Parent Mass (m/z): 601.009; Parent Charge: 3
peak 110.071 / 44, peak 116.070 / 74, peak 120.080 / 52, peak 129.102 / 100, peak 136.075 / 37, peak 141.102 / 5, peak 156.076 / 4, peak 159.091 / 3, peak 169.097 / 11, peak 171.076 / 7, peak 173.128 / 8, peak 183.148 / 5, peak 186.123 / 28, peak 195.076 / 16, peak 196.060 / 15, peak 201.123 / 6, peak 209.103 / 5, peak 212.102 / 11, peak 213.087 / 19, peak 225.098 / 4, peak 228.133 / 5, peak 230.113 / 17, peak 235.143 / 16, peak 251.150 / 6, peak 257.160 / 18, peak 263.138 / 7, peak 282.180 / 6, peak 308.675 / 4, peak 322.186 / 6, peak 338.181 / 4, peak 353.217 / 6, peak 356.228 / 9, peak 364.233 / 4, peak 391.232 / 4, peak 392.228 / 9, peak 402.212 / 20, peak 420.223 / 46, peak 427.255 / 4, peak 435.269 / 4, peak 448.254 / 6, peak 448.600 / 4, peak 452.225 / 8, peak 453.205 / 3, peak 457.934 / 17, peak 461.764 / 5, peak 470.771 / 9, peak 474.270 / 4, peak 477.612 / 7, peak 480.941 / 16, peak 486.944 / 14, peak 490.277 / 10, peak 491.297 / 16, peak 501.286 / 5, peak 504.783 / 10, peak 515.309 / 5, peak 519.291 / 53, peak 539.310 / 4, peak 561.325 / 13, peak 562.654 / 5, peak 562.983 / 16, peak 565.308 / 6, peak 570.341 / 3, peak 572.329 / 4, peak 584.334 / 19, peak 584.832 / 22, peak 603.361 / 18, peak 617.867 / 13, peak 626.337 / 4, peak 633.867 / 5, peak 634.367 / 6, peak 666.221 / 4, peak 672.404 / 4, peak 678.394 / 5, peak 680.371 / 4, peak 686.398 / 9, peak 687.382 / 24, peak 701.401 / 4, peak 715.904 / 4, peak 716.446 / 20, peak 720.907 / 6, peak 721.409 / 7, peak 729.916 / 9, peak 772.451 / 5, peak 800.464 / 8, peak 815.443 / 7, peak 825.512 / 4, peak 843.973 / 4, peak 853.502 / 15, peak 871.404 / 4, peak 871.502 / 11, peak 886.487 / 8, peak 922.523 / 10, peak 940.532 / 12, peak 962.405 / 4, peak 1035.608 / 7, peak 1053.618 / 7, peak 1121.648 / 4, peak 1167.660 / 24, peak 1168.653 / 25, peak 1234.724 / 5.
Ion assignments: 116.07 is y1, 230.11 is y2, 680.37 is y6, 257.16 is b3, 420.22 is b4, 519.29 is b5, 308.68 is b6(2+), 687.38 is b7, 800.46 is b8, 871.50 is b9, 504.78 is b10(2+), 1121.65 is b11, 561.33 is b11(2+), 1234.72 is b12, 617.87 is b12(2+), 686.40 is b13(2+), 729.92 is b14(2+), 212.10 is y2-H2O, 213.09 is y2-NH3, 1167.66 is y11-H2O, 1168.65 is y11-NH3, 584.33 is y11-H2O(2+), 584.83 is y11-NH3(2+), 120.08 is b3-H2O(2+), 402.21 is b4-H2O, 720.91 is b14-H2O(2+), 392.23 is a4, 491.30 is a5, 141.10 is internal PA-CO, 169.10 is internal PA, 173.13 is internal SL-CO, 186.12 is internal GK, 201.12 is internal SL, 209.10 is internal AH, 225.10 is internal HS, 228.13 is internal LN, 235.14 is internal YV-CO, 251.15 is internal HL, 263.14 is internal YV, 282.18 is internal PAI, 322.19 is internal IAH, 338.18 is internal IHS, 353.22 is internal PAIA, 364.23 is internal HLI, 391.23 is internal KYV, 435.27 is internal IAHL, 448.25 is internal GKYV, 452.23 is internal HSLN, 490.28 is internal PAIAH, 603.36 is internal PAIAHL, 110.07 is imm. H, 136.08 is imm. Y, 721.41 is b14-H2O(2+)+i
Candidate: AGKYVPAIAHLIHSLNP
Confidence: almost certain
Also possible: none in contention
Chemical formula: C84H133N23O21
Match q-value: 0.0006
Source protein: Probable serine carboxypeptidase CPVL (CPVL, Q9H3G5)
Position in protein: 206-222
Species: Homo sapiens
Measured neutral mass: 1800.005 Da
Stretches of unproven order: A1-K3

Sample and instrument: The material is from Homo sapiens. HLA ligandomics of clear cell renal cell carcinoma tumors, paired non-tumor kidney tissue and benign tissues was used to find tumor-exclusive HLA-presented peptides. These were intersected with ccRCC-enriched pathway genes from transcriptomics to propose immunotherapy targets. Recorded for this sample: material: tumor tissue; clinical group: clear cell renal cell carcinoma; extract: HLA class II peptides (Tü39 and L243 immunoprecipitation). These are peptides measured without any protease digest. Recorded with HCD fragmentation (instrument: LTQ Orbitrap).